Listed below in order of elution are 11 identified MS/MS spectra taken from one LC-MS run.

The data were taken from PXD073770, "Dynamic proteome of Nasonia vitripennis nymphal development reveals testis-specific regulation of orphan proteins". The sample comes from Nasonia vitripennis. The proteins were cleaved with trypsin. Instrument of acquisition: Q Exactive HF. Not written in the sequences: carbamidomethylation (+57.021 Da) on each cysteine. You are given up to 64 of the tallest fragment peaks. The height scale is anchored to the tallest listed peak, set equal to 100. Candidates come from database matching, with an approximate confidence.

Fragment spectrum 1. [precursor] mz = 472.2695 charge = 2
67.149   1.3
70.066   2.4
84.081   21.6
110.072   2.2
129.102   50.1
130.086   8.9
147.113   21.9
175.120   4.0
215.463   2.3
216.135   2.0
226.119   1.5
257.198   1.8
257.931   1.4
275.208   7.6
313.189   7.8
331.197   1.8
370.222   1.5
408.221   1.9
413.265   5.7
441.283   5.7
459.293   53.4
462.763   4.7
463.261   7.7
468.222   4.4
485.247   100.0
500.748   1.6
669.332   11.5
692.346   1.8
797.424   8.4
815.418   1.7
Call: RVNDPSKK
How sure: almost certain, 98%
Modifications: none
Formula: C39H70N14O13
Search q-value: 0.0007
Ion assignments: 485.247 [b4], 459.293 [y4], 129.102 [y1-H2O], 147.113 [y1], 84.081 [K-NH3 immonium], 669.332 [b6], 130.086 [y1-NH3], 797.424 [b7], 313.189 [internal PSK], 463.261 [parent-H2O++], 275.208 [y2], 441.283 [y4-H2O], 468.222 [b4-NH3], 70.066 [P immonium], 216.135 [internal SK], 257.198 [y2-H2O], 370.222 [b3]

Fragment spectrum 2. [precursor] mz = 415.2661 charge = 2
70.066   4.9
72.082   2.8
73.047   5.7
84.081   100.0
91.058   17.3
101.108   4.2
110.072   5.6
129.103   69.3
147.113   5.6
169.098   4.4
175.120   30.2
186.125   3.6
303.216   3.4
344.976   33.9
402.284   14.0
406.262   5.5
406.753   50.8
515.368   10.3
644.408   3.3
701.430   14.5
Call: KGEIVKR
How sure: almost certain, 99%
Modifications: none
Formula: C36H68N12O10
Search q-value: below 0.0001
Ion assignments: 84.081 [K-NH3 immonium], 406.753 [parent-NH3++], 175.120 [y1], 701.430 [y6], 402.284 [y3], 515.368 [y4], 406.262 [parent-H2O++], 169.098 [b2-NH3], 101.108 [a1], 186.125 [b2], 303.216 [y2], 644.408 [y5], 72.082 [V immonium]

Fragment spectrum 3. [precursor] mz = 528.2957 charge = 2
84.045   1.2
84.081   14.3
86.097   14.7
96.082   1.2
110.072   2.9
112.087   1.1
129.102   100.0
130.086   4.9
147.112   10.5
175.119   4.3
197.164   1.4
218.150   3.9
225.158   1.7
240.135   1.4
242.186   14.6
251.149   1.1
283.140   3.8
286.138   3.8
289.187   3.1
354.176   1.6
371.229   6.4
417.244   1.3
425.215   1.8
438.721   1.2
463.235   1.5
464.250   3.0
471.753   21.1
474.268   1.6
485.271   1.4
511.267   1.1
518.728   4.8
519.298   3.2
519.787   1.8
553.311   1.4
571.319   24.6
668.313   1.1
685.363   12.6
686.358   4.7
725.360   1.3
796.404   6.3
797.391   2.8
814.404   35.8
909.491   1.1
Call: LKENPGQAAK
How sure: almost certain, 99%
Modifications: none
Formula: C45H78N14O15
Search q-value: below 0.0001
Ion assignments: 129.102 [y1-H2O], 814.404 [y8], 571.319 [y6], 471.753 [y9++], 86.097 [L/I immonium], 242.186 [b2], 84.081 [K-NH3 immonium], 685.363 [y7], 147.112 [y1], 371.229 [b3], 130.086 [y1-NH3], 218.150 [y2], 283.140 [internal PGQ], 289.187 [y3], 519.787 [parent-NH3++], 425.215 [internal PGQAA], 225.158 [b2-NH3], 474.268 [y5], 354.176 [internal PGQA], 463.235 [y9-NH3++], 485.271 [b4], 417.244 [y4], 84.045 [E-H2O immonium]

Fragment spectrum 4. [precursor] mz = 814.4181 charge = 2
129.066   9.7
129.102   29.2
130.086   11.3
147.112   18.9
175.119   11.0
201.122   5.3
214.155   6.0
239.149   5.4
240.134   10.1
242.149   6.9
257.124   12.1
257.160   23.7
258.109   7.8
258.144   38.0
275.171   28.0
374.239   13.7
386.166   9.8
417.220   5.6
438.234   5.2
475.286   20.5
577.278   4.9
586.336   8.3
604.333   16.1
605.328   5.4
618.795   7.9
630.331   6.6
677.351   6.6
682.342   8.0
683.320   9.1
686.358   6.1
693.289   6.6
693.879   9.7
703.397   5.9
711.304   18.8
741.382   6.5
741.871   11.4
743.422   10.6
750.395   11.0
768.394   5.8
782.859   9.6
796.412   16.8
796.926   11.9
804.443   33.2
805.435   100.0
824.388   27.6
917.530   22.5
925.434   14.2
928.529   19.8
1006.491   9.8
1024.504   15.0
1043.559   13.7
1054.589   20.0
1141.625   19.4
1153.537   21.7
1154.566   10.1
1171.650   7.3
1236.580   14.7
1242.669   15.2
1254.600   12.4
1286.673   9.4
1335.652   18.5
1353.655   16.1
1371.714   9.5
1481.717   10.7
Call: GAQETSHITVETVQK
How sure: almost certain, 99%
Modifications: none
Formula: C68H114N20O26
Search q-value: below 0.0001
Ion assignments: 258.144 [y2-NH3], 804.443 [y7], 129.102 [y1-H2O], 275.171 [y2], 824.388 [b8], 257.160 [y2-H2O], 917.530 [y8], 1153.537 [b11], 475.286 [y4], 1054.589 [y9], 1141.625 [y10], 147.112 [y1], 711.304 [b7], 1335.652 [b13-H2O], 604.333 [y5], 1353.655 [b13], 1242.669 [y11], 1024.504 [b10], 1236.580 [b12-H2O], 925.434 [b9], 374.239 [y3], 1254.600 [b12], 257.124 [b3], 741.871 [y13-NH3++], 130.086 [y1-NH3], 750.395 [y13++], 1481.717 [b14], 386.166 [b4], 1006.491 [b10-H2O], 129.066 [b2], 1371.714 [y12], 618.795 [b12-H2O++], 258.109 [internal QE], 677.351 [y12-H2O++], 693.289 [b7-H2O], 741.382 [y13-H2O++], 686.358 [y12++], 703.397 [y6], 201.122 [internal TV], 577.278 [b11++]

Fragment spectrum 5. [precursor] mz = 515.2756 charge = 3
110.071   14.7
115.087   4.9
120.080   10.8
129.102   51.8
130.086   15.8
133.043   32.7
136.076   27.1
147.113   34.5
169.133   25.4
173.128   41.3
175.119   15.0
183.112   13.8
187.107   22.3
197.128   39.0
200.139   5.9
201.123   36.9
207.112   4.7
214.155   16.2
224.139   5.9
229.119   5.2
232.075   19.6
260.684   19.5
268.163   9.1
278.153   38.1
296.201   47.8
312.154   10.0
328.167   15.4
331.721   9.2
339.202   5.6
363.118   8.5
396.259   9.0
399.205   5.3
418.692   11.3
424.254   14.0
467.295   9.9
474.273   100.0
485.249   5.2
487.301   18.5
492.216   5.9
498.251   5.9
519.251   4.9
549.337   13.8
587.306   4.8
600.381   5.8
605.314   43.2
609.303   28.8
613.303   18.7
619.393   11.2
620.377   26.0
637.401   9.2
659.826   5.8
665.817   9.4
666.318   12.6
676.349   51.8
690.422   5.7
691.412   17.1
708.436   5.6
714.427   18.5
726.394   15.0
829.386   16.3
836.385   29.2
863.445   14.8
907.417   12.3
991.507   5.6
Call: QIKPVAACAMPVMK
How sure: almost certain, 99%
Modifications: only the fixed ones
Formula: C67H118N18O17S3
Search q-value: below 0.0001
Ion assignments: 474.273 [y4], 129.102 [y1-H2O], 676.349 [y6], 605.314 [y5], 278.153 [y2], 147.113 [y1], 133.043 [C(cam) immonium], 836.385 [y7], 620.377 [b6-NH3], 691.412 [b7-NH3], 214.155 [a2], 130.086 [y1-NH3], 328.167 [internal MPV], 549.337 [b5-NH3], 907.417 [y8], 418.692 [y7++], 619.393 [b6-H2O], 467.295 [b4], 637.401 [b6], 268.163 [internal PVA], 396.259 [internal KPVA], 363.118 [internal CAM], 224.139 [b2-H2O], 690.422 [b7-H2O], 339.202 [internal PVAA], 708.436 [b7], 399.205 [internal AMPV]
Likely also present: EVTPEQHIQFYR, charge 3, m/z 516.26; its peaks: 175.119 [y1], 229.119 [b2], 485.249 [y3], 613.303 [y4], 726.394 [y5], 863.445 [y6], 991.507 [y7]

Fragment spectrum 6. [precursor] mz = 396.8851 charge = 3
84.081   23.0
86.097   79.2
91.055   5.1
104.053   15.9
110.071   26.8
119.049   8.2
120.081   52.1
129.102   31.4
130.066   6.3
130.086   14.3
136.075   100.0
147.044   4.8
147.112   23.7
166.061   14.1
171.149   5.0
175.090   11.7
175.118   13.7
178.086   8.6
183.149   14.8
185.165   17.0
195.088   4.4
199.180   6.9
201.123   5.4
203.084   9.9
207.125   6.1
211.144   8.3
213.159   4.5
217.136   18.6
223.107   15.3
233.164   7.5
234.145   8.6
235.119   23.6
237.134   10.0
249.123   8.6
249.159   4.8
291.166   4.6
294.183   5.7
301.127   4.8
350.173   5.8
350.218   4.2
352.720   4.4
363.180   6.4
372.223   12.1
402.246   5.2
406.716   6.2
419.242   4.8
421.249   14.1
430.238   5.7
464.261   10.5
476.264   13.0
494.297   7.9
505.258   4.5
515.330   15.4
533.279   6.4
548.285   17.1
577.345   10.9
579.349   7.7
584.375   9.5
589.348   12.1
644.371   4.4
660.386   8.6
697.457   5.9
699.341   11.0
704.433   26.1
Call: YSPHPISLFK
How sure: almost certain, 99%
Modifications: none
Formula: C58H85N13O14
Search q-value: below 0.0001
Ion assignments: 136.075 [Y immonium], 86.097 [L/I immonium], 120.081 [F immonium], 129.102 [y1-H2O], 110.071 [H immonium], 704.433 [y6], 147.112 [y1], 235.119 [internal PH], 84.081 [K-NH3 immonium], 223.107 [a2], 183.149 [internal PI-CO], 130.086 [y1-NH3], 421.249 [y7++], 211.144 [internal PI], 494.297 [y4], 207.125 [internal PH-CO], 294.183 [y2], 201.123 [internal IS], 352.720 [y6++]

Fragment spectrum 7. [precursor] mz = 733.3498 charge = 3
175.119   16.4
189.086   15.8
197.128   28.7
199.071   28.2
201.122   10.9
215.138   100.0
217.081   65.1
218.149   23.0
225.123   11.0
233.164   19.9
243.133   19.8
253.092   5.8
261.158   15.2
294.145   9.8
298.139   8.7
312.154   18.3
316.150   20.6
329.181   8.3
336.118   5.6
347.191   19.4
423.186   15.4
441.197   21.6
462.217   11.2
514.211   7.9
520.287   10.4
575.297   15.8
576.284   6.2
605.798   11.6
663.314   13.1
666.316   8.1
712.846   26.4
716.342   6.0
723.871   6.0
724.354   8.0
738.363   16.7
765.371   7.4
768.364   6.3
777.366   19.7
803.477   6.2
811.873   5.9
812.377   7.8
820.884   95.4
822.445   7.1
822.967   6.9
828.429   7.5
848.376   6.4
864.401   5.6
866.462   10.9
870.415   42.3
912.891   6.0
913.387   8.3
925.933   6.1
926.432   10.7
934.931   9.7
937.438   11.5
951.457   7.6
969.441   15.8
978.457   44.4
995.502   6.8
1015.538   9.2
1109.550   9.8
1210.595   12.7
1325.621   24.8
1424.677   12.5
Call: EISEVSEVDTNEKYLDEAK
How sure: almost certain, 99%
Modifications: none
Formula: C93H148N22O39
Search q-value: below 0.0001
Ion assignments: 215.138 [a2], 820.884 [y14++], 217.081 [internal SE], 978.457 [y17++], 870.415 [y15++], 199.071 [internal SE-H2O], 712.846 [y12++], 1325.621 [y11], 218.149 [y2], 441.197 [b4-H2O], 316.150 [internal SEV], 243.133 [b2], 777.366 [y13++], 347.191 [y3], 312.154 [b3-H2O], 738.363 [y6], 969.441 [y17-H2O++], 189.086 [internal SE-CO], 575.297 [y5], 663.314 [y11++], 1210.595 [y10], 1424.677 [y12], 605.798 [y10++], 462.217 [y4], 225.123 [b2-H2O], 866.462 [y7], 201.122 [y2-NH3], 926.432 [b16++], 1109.550 [y9], 934.931 [y16++], 298.139 [internal SEV-H2O], 329.181 [y3-H2O], 812.377 [b14++], 995.502 [y8], 768.364 [y13-H2O++], 925.933 [y16-H2O++], 811.873 [y14-H2O++]

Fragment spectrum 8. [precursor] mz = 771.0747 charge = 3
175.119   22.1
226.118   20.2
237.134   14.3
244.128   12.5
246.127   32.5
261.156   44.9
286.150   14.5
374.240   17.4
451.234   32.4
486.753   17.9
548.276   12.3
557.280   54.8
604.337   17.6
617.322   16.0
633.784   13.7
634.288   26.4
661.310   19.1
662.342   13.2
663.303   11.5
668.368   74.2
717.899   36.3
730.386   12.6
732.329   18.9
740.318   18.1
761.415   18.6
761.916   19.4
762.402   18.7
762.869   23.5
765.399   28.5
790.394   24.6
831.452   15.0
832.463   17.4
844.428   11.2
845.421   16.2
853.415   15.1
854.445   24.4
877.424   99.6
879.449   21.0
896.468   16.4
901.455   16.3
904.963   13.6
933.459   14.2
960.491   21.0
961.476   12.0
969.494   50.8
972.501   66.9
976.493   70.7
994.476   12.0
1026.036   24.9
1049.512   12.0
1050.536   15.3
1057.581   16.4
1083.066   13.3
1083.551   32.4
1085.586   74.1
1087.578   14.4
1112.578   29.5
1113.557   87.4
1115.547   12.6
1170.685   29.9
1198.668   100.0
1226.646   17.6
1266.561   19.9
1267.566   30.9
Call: RGQGAFLNGALIHVSGETELNK
How sure: almost certain, 99%
Modifications: none
Formula: C100H163N31O32
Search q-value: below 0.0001
Ion assignments: 1198.668 [b12], 877.424 [y8], 1113.557 [y10], 668.368 [b13++], 1085.586 [b11], 976.493 [y9], 972.501 [b10], 557.280 [y10++], 969.494 [b19++], 261.156 [y2], 717.899 [b14++], 451.234 [b9++], 765.399 [parent-NH3+++], 1026.036 [b20++], 790.394 [y7], 854.445 [b17++], 960.491 [b19-H2O++], 761.916 [b15++ 13C], 761.415 [b15++], 486.753 [b10++], 604.337 [y5], 1226.646 [y11], 374.240 [y3], 896.468 [b18-NH3++], 901.455 [b9], 617.322 [b6], 237.134 [internal HV], 904.963 [b18++], 1083.066 [b21++], 244.128 [y2-NH3], 548.276 [y10-H2O++]

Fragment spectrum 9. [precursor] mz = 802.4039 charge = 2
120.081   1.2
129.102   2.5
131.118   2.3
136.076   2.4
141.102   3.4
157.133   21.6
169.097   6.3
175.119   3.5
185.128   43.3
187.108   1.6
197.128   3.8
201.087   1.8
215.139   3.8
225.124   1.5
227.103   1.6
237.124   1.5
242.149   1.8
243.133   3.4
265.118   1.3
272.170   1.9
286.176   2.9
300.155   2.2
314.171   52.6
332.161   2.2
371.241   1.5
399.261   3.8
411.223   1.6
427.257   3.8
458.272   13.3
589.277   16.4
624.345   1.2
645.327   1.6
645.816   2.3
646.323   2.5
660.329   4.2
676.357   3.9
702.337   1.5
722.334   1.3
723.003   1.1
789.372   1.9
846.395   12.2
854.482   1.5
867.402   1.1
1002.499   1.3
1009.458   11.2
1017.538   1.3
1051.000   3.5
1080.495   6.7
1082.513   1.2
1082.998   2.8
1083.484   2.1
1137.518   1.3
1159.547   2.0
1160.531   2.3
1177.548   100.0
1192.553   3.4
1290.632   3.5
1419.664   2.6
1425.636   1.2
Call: ALEIPAYGESDSPVR
How sure: almost certain, 99%
Modifications: none
Formula: C70H110N18O25
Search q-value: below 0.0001
Ion assignments: 1177.548 [y11], 314.171 [b3], 185.128 [b2], 157.133 [a2], 589.277 [y11++], 458.272 [y4], 846.395 [y8], 1009.458 [y9], 1080.495 [y10], 169.097 [internal PA], 660.329 [y6], 427.257 [b4], 215.139 [internal LE-CO], 399.261 [a4], 197.128 [internal PV], 1290.632 [y12], 175.119 [y1], 141.102 [internal PA-CO], 243.133 [internal LE], 286.176 [a3], 1419.664 [y13], 646.323 [y12++ 13C], 136.076 [Y immonium], 645.816 [y12++], 1160.531 [y11-NH3], 332.161 [internal PAY], 1159.547 [y11-H2O], 789.372 [y7], 411.223 [internal EIPA], 371.241 [y3], 225.124 [internal LE-H2O]

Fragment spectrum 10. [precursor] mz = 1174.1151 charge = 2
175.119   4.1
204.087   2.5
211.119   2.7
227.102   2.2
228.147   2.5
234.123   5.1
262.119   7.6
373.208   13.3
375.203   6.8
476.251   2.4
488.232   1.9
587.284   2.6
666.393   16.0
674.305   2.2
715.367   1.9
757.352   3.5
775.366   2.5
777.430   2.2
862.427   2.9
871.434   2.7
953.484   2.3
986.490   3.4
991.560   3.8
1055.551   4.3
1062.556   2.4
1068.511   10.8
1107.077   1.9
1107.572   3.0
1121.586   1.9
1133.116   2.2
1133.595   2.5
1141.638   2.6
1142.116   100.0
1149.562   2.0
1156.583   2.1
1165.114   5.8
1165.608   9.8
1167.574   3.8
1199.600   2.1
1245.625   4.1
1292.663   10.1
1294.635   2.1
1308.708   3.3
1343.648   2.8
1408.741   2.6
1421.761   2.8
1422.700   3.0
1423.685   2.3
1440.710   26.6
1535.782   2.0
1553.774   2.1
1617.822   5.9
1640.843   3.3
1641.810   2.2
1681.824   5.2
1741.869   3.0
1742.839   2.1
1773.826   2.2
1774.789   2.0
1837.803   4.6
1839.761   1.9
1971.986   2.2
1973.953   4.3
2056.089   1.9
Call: ARPLLDM(+15.99)LEPSPYAPISAFSR
How sure: highly likely, 90%
Modifications: oxidation on M7
Formula: C106H167N27O31S
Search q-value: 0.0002
Ion assignments: 1142.116 [parent-CH4SO++], 666.393 [b6], 1292.663 [y12], 1165.608 [parent-H2O++ 13C], 1617.822 [y15-CH4SO], 1165.114 [parent-H2O++], 1681.824 [y15], 1055.551 [b9], 175.119 [y1], 991.560 [b9-CH4SO], 211.119 [b2-NH3], 228.147 [b2], 777.430 [y7], 1553.774 [b14-NH3]

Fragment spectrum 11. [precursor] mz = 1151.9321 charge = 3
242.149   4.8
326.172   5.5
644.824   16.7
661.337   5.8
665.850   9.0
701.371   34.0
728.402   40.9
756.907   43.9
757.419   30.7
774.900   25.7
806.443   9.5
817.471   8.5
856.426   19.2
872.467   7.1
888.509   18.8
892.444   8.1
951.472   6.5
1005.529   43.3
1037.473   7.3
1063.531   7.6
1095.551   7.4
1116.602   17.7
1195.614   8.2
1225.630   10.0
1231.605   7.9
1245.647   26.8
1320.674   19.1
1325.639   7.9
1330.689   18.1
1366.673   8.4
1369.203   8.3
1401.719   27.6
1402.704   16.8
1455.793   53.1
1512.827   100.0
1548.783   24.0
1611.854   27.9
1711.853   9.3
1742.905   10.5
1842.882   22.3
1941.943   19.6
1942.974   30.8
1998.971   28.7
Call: ILNGELDHLPEVAFYMVGPIEEVAAKAESLAK
How sure: highly likely, 90%
Modifications: none
Formula: C157H249N37O48S
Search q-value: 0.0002
Ion assignments: 1512.827 [y15], 1455.793 [y14], 756.907 [y15++], 1005.529 [b9], 728.402 [y14++], 701.371 [b13++], 1998.971 [b18], 1611.854 [y16], 1401.719 [b13], 1245.647 [y12], 774.900 [b14++], 1548.783 [b14], 1842.882 [b16], 1941.943 [b17], 856.426 [b15++], 888.509 [y9], 1330.689 [b12], 1116.602 [y11], 1742.905 [y17], 806.443 [y16++], 1711.853 [b15], 665.850 [b12++], 817.471 [y8], 892.444 [b8], 1231.605 [b11], 242.149 [internal VAA]